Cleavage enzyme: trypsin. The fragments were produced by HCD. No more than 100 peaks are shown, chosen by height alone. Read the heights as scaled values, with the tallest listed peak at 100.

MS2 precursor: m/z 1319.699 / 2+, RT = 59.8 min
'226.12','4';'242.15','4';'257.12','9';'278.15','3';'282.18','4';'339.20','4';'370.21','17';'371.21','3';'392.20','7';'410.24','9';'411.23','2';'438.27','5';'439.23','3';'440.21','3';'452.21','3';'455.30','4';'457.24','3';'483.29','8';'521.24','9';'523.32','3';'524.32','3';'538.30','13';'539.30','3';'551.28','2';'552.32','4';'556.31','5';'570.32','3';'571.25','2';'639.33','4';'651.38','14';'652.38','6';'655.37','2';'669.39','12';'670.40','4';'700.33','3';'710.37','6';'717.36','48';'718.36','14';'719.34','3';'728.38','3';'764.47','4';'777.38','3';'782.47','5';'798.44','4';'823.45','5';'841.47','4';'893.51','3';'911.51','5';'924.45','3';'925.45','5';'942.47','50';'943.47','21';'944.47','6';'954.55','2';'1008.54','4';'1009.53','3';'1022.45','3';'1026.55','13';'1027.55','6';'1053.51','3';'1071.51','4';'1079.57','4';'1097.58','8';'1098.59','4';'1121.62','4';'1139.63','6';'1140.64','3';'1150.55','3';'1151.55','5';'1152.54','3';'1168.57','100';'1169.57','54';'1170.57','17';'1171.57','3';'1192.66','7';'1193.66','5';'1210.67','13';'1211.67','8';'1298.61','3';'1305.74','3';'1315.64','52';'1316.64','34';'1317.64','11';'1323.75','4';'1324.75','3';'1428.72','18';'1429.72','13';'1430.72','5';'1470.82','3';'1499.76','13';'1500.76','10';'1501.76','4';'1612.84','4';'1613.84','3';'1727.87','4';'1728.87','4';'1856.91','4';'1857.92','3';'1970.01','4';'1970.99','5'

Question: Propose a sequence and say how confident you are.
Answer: IGAQLSVLEDLALFPEPQPVENMK
Match confidence: very high

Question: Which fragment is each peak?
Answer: {"226.12": "int(PQ)", "242.15": "b3", "257.12": "int(GAQ)", "278.15": "y2", "370.21": "b4", "371.21": "b4 13C", "392.20": "y3", "440.21": "int(PVEN)", "452.21": "int(PEPQ)", "455.30": "a5", "483.29": "b5", "521.24": "y4", "551.28": "int(PQPVE)", "552.32": "b6-H2O", "570.32": "b6", "651.38": "b7-H2O", "669.39": "b7", "670.40": "b7 13C", "700.33": "y6-NH3", "717.36": "y6", "718.36": "y6 13C", "764.47": "b8-H2O", "782.47": "b8", "893.51": "b9-H2O", "911.51": "b9", "924.45": "y8-H2O", "925.45": "y8-NH3", "942.47": "y8", "943.47": "y8 13C", "944.47": "y8 13C2", "1008.54": "b10-H2O", "1009.53": "b10-H2O 13C", "1026.55": "b10", "1027.55": "b10 13C", "1053.51": "y9-H2O", "1071.51": "y9", "1121.62": "b11-H2O", "1139.63": "b11", "1140.64": "b11 13C", "1150.55": "y10-H2O", "1151.55": "y10-NH3", "1152.54": "y10-NH3 13C", "1168.57": "y10", "1169.57": "y10 13C", "1170.57": "y10 13C2", "1171.57": "y10 13C3", "1192.66": "b12-H2O", "1193.66": "b12-H2O 13C", "1210.67": "b12", "1211.67": "b12 13C", "1298.61": "y11-NH3", "1305.74": "b13-H2O", "1315.64": "y11", "1316.64": "y11 13C", "1317.64": "y11 13C2", "1323.75": "b13", "1324.75": "b13 13C", "1428.72": "y12", "1429.72": "y12 13C", "1430.72": "y12 13C2", "1470.82": "b14", "1499.76": "y13", "1500.76": "y13 13C", "1501.76": "y13 13C2", "1612.84": "y14", "1613.84": "y14 13C", "1727.87": "y15", "1728.87": "y15 13C", "1856.91": "y16", "1857.92": "y16 13C", "1970.01": "y17"}

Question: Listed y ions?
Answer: y2, y3, y4, y6, y8, y9, y10, y11, y12, y13, y14, y15, y16 and y17.

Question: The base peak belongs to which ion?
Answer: The ion y10 gives the peak at m/z 1168.57; it corresponds to the last 10 residues (PEPQPVENMK), charge 1+.

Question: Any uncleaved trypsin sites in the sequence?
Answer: None.